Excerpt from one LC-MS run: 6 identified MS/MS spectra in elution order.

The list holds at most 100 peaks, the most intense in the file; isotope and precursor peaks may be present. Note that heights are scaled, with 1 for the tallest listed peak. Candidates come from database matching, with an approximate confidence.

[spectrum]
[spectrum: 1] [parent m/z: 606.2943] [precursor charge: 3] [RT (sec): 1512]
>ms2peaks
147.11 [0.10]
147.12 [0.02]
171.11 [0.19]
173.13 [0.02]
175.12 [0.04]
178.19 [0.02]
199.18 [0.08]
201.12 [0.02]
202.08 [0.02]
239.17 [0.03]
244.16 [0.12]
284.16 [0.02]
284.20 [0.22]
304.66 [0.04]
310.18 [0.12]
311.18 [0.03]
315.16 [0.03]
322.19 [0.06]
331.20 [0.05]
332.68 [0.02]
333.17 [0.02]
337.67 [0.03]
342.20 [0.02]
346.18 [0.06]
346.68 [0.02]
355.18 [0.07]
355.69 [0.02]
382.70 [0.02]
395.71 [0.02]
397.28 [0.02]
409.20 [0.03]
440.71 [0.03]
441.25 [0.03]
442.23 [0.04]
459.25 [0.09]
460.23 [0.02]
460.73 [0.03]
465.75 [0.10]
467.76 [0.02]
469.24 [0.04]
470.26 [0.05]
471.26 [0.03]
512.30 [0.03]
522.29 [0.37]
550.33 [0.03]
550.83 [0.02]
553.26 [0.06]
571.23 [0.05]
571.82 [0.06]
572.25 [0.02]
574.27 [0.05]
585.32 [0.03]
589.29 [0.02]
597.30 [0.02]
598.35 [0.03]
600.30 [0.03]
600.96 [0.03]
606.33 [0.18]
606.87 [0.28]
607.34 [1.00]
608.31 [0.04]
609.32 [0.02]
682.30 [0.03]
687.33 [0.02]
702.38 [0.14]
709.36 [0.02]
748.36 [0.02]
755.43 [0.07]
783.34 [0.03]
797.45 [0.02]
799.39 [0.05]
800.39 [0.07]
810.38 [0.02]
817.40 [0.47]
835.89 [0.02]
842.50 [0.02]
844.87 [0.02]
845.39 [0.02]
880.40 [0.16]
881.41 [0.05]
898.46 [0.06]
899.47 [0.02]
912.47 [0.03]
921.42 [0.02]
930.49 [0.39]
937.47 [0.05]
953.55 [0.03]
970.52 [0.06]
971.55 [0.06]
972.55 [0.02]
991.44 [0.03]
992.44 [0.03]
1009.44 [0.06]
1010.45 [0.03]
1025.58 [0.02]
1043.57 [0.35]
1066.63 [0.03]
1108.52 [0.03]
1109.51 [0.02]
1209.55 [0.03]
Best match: KADGVHTVEPTEAGDYK (confidence 0.99)
Formula: C78H121N21O29 | Monoisotopic mass: 1815.8639 Da | Precursor mass error: -1.6 ppm | Intensity explained: 20% | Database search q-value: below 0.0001 | Taxon: Homo sapiens
Peak labels:
880.40 → y8
310.18 → y2
147.11 → y1
355.18 → b7 2+
1009.44 → y9
346.18 → b7-H2O 2+
553.26 → y5
881.41 → y8 isotope
937.47 → b9
571.23 → int(PTEAGD)
469.24 → b9 2+
608.31 → b6
304.66 → b6 2+
783.34 → y7
315.16 → b3
1108.52 → y10
1010.45 → y9 isotope
992.44 → y9-H2O isotope
311.18 → y2 isotope
460.73 → b9-NH3 2+
600.30 → precursor-H2O 3+
1209.55 → y11
991.44 → y9-H2O
440.71 → y8 2+
471.26 → b5
682.30 → y6
395.71 → b8-H2O 2+
609.32 → b6 isotope
835.89 → b16 2+
346.68 → b7-H2O 2+ isotope
355.69 → b7 2+ isotope
709.36 → b7
460.23 → b9-H2O 2+

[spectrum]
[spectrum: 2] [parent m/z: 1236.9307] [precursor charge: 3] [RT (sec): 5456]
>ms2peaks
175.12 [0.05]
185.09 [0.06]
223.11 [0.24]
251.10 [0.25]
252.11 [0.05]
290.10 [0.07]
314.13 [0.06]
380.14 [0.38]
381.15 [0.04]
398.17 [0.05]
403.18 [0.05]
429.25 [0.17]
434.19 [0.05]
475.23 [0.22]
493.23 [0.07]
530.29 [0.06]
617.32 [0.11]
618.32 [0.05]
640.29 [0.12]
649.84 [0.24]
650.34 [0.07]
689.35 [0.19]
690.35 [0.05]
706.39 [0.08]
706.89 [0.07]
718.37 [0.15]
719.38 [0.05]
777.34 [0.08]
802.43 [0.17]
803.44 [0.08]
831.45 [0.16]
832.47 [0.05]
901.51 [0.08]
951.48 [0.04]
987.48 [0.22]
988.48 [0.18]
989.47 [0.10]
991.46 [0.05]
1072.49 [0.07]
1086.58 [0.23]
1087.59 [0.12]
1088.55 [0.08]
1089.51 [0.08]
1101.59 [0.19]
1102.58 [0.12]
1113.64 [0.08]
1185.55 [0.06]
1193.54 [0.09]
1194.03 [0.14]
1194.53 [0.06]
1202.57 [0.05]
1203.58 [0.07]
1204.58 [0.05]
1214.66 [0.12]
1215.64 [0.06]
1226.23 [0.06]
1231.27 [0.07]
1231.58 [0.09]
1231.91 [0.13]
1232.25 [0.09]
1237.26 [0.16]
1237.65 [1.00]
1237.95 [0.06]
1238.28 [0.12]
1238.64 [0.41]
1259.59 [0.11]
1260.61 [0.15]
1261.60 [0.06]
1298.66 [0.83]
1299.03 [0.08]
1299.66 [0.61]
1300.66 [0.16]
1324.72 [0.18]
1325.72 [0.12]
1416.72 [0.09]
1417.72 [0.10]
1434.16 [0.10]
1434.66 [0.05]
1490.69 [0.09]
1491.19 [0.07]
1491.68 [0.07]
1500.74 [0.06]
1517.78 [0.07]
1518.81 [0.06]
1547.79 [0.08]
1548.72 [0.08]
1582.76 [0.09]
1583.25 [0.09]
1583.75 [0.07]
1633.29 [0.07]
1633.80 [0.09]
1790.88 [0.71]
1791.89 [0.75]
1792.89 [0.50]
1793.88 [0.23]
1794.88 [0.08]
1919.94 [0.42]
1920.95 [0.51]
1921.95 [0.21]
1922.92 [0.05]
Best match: TTELTALLNRPNPPDVNC(cam)SDQLGNTPLHC(cam)AAYR (confidence 0.90)
Formula: C156H250N48O53S2 | Monoisotopic mass: 3707.7784 Da | Precursor mass error: -2.2 ppm | Intensity explained: 11% | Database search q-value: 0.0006 | Taxon: Homo sapiens
Peak labels:
987.48 → y8
988.48 → y8 isotope
1324.72 → b12
1325.72 → b12 isotope
640.29 → y5
1259.59 → y11
617.32 → b6
1113.64 → b10
777.34 → y6
1088.55 → y9
1231.27 → precursor-NH3 3+
314.13 → b3-H2O
1500.74 → y13
1518.81 → b14
1185.55 → y10-NH3
185.09 → b2-H2O
1202.57 → y10
175.12 → y1

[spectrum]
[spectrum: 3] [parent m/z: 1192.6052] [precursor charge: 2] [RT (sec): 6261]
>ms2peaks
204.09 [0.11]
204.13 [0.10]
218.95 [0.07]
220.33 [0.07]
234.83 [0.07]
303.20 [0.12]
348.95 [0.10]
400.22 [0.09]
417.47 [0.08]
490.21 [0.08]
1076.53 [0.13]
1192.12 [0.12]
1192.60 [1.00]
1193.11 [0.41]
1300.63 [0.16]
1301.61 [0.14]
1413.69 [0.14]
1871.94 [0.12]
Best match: ISAGAIEESILSHGTVADC(cam)AVVGK (confidence 0.90)
Formula: C101H170N28O36S | Monoisotopic mass: 2383.2053 Da | Precursor mass error: -4.0 ppm | Intensity explained: 73% | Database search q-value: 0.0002 | Taxon: Homo sapiens
Peak labels:
1192.60 → precursor 2+
1193.11 → precursor 2+ isotope
1300.63 → y13
1413.69 → y14
1076.53 → y11
303.20 → y3
1871.94 → y18
204.13 → y2
400.22 → b5

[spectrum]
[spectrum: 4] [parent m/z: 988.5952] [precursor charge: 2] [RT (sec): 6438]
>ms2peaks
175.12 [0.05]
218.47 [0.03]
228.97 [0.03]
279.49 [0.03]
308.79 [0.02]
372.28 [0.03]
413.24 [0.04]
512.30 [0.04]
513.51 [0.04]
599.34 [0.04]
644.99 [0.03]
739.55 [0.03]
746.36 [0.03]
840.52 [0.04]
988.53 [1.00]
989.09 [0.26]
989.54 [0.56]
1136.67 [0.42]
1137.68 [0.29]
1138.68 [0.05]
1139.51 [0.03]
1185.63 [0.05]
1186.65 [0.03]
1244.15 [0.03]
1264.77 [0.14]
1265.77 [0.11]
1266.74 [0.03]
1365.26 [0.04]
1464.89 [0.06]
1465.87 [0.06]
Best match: VPTTLSIKPLGAISPVLNR (confidence 0.90)
Formula: C90H158N24O25 | Monoisotopic mass: 1975.1830 Da | Precursor mass error: -3.6 ppm | Intensity explained: 35% | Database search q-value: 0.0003 | Taxon: Homo sapiens
Peak labels:
1136.67 → y11
1137.68 → y11 isotope
1264.77 → y12
1265.77 → y12 isotope
1464.89 → y14
1138.68 → y11 2nd isotope
175.12 → y1
413.24 → int(PTTL)
840.52 → b8
599.34 → b6
512.30 → b5

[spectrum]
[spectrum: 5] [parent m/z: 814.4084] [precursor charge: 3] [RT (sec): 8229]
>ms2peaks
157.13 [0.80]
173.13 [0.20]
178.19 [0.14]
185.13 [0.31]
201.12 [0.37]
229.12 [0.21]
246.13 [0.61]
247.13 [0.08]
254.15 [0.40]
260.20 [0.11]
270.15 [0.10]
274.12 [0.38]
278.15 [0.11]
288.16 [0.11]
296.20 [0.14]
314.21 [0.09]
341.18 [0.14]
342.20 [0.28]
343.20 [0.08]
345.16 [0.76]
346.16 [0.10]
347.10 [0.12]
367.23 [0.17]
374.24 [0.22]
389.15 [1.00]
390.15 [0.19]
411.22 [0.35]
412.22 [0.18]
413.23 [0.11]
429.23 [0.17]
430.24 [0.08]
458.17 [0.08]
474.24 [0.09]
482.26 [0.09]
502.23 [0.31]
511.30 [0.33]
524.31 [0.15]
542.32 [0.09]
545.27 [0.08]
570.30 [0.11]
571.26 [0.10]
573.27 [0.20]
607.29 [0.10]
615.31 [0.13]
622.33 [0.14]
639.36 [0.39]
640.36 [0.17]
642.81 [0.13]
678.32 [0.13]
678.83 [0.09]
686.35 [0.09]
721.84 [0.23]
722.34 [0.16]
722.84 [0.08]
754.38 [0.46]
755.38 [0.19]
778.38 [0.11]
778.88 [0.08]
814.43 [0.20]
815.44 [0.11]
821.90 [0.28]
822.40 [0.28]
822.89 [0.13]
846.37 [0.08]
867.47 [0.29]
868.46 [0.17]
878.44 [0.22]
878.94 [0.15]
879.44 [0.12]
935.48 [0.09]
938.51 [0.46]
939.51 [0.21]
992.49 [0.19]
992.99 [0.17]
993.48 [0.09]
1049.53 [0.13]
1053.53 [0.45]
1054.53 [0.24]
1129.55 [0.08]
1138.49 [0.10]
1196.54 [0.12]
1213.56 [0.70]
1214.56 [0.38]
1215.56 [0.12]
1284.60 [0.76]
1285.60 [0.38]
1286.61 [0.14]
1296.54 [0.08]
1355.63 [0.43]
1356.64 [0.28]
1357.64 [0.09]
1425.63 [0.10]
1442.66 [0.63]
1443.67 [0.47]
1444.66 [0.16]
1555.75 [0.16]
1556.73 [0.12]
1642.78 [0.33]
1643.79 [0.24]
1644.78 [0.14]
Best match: ALC(cam)LDLLSLSAAC(cam)DALDQHNLK (confidence 0.99)
Formula: C103H173N29O35S2 | Monoisotopic mass: 2440.2090 Da | Precursor mass error: -2.3 ppm | Intensity explained: 83% | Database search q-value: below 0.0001 | Taxon: Homo sapiens
Peak labels:
389.15 → int(C(cam)LD)
157.13 → a2
1284.60 → y11
345.16 → b3
1213.56 → y10
1442.66 → y13
246.13 → int(LC(cam)-CO)
1443.67 → y13 isotope
938.51 → y8
754.38 → y6
1053.53 → y9
1355.63 → y12
639.36 → y5
1285.60 → y11 isotope
274.12 → int(LC(cam))
1214.56 → y10 isotope
201.12 → int(LS)
511.30 → y4
1642.78 → y15
185.13 → b2
502.23 → int(LC(cam)LD)
867.47 → y7
822.40 → y15 2+ isotope
1356.64 → y12 isotope
342.20 → int(LDL)
821.90 → y15 2+
1643.79 → y15 isotope
1054.53 → y9 isotope
721.84 → y13 2+
878.44 → y16 2+
374.24 → y3
229.12 → int(LD)
939.51 → y8 isotope
173.13 → int(LS-CO)
573.27 → b5
390.15 → int(C(cam)LD) isotope
992.49 → y18 2+
755.38 → y6 isotope
640.36 → y5 isotope
992.99 → y18 2+ isotope
429.23 → int(DLLS)
1555.75 → y14
1444.66 → y13 2nd isotope
722.34 → y13 2+ isotope
878.94 → y16 2+ isotope
1644.78 → y15 2nd isotope
622.33 → y5-NH3
1286.61 → y11 2nd isotope
296.20 → int(LLS-H2O)
822.89 → y15 2+ 2nd isotope
678.32 → y12 2+
642.81 → y11 2+
879.44 → y16 2+ 2nd isotope
1215.56 → y10 2nd isotope
347.10 → int(AC(cam)D)
1196.54 → y10-NH3
260.20 → y2
778.38 → y14 2+
288.16 → int(SLS)
607.29 → y10 2+
270.15 → int(SLS-H2O)
346.16 → b3 isotope
1357.64 → y12 2nd isotope
314.21 → int(LLS)
678.83 → y12 2+ isotope
343.20 → int(LSAA)
722.84 → y13 2+ 2nd isotope
247.13 → int(LC(cam)-CO) isotope
545.27 → a5
430.24 → int(DLLS) isotope
778.88 → y14 2+ isotope

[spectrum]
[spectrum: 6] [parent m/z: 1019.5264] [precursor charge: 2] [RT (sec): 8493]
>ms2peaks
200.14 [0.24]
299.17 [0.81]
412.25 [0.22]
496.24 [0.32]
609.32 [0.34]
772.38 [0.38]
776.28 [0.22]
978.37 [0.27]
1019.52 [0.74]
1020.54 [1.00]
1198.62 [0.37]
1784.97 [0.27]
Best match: ALNIAEDLGQIQYIFSDK (confidence 0.85)
Formula: C92H144N22O30 | Monoisotopic mass: 2037.0419 Da | Precursor mass error: -1.8 ppm | Intensity explained: 61% | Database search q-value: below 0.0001
Peak labels:
299.17 → b3
1019.52 → precursor 2+
772.38 → y6
1198.62 → y10
609.32 → y5
496.24 → y4
412.25 → b4

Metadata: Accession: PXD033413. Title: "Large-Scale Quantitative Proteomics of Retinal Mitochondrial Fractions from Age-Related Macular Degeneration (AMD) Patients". The sample is from Homo sapiens. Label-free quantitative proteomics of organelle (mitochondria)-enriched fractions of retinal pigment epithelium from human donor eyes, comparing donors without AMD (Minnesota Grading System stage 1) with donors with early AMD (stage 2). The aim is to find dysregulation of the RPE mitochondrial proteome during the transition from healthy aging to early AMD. Conditions of this sample: material: retinal pigment epithelium, organelle-enriched fraction; clinical group: early AMD (Minnesota Grading System stage 2). Enzyme: trypsin. Instrument of acquisition: Orbitrap Fusion Lumos.